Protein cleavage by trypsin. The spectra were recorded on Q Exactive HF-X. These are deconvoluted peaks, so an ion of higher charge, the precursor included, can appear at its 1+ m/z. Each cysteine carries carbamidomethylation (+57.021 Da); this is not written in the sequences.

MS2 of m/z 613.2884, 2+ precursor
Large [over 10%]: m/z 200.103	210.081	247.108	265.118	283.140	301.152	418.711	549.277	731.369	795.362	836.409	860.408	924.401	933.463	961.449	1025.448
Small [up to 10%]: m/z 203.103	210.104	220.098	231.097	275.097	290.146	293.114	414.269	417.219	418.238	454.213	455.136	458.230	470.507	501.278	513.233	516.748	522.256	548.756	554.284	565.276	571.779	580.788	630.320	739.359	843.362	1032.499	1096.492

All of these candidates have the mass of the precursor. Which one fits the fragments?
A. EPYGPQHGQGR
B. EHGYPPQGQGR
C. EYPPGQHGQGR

Choice C (EYPPGQHGQGR). Ion matches (b and y): 4 for A, 1 for B and 7 for C.

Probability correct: 99%
Ion assignments:
a2: 265.12
internal PGQ: 283.14
b2: 293.11
y4: 417.22
y8++: 418.71
y5: 554.28
y7: 739.36
y8: 836.41
y9: 933.46